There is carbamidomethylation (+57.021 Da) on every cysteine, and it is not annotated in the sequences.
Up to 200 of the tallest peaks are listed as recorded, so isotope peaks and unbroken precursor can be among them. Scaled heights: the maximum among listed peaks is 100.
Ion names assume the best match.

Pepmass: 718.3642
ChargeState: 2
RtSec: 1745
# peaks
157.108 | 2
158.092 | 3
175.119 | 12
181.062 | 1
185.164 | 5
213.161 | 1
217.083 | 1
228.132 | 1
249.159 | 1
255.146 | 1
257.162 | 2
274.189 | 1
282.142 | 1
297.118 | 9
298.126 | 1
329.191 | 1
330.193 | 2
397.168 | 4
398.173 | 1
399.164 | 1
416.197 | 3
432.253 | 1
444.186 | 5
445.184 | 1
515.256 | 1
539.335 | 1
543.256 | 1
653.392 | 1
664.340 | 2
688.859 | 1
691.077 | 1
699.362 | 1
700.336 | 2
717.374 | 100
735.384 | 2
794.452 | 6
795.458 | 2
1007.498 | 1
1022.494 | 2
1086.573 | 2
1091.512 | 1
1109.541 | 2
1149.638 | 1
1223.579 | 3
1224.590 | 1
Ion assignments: y(1) at 175.119; y(2) at 274.189; y(4) at 432.253; y(6) at 664.340; y(7) at 735.384; y(10) at 1022.494; y(11) at 1109.541; y(12) at 1223.579; b(2) at 213.161; b(11) at 1091.512; y(1)-18 at 157.108; y(1)-17 at 158.092; y(2)-17 at 257.162; a(2) at 185.164; y(12) M+1 at 1224.590
Leading candidate: LVNSGTEATMSAVR
Chance of being right: 99%
Elemental formula: C58H102N18O22S
Precursor mass error: +0.1 ppm
Intensity explained: 21%
Cleavages seen: 9 of 13
Source protein: Glutamate-1-semialdehyde 2,1-aminomutase (hemL, P9WMN9)
Protein's organism: Mycobacterium tuberculosis
Neutral mass: 1434.714 Da

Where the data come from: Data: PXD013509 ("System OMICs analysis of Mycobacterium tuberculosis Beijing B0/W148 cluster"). Sample origin: Mycobacterium tuberculosis. Recorded for this sample: material: cells; medium: Middlebrook 7H9 with OADC; extract: whole-cell lysate, in-gel trypsin digest. Digestion protease: trypsin. The mass spectrometer used for acquisition was Q Exactive.